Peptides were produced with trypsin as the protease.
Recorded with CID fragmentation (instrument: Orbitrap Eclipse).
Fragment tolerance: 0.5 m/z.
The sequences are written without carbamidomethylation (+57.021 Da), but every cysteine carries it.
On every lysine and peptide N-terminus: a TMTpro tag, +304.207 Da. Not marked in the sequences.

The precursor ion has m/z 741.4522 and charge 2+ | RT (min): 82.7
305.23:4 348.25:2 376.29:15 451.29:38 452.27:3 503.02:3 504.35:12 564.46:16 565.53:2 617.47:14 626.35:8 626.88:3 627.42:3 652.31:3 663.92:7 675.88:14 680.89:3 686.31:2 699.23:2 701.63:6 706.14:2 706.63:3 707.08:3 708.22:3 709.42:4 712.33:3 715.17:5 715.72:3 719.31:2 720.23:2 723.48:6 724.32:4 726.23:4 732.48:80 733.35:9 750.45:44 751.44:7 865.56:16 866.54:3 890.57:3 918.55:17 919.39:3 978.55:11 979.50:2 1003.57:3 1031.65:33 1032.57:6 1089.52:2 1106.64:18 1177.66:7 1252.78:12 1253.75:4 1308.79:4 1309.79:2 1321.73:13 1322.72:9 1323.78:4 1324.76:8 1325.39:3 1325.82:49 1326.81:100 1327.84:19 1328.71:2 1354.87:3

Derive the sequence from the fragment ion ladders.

With m/z 741.4522 and charge 2+, the precursor has a neutral mass of 1480.890 Da.

y series, read from the C-terminus, beginning at water plus a proton (19.018):
y1 451.29: +432.27 = K(+304.21)
y2 564.46: +113.17 = L/I
y3 750.45: +185.99 = W
y4 865.56: +115.11 = D
y5 978.55: +112.99 = L/I
y6 1106.64: +128.09 = Q
From the last y ion up to MH+: 375.26 = A with the terminal +304.21

b ions: N-terminus first, starting mass one proton (1.007):
b1 376.29: +375.28 = A with the terminal +304.21
b2 504.35: +128.06 = Q
b3 617.47: +113.12 = L/I
b5 918.55: +301.08 = a gap (could be D + W, in either order)
b6 1031.65: +113.10 = L/I
From the final b ion to the full peptide (MH+, water subtracted): 432.24 = K(+304.21)

The peptide in the match is AQLDWLK, at 1480.890 Da by calculation. Caveat: nothing in these steps tells L from I.

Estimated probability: 0.99
Identified fragments:
348.25 → a1
376.29 → b1
451.29 → y1
452.27 → y1 M+1
504.35 → b2
564.46 → y2
565.53 → y2 M+1
617.47 → b3
750.45 → y3
751.44 → y3 M+1
865.56 → y4
866.54 → y4 M+1
890.57 → a5
918.55 → b5
919.39 → b5 M+1
978.55 → y5
979.50 → y5 M+1
1031.65 → b6
1032.57 → b6 M+1
1106.64 → y6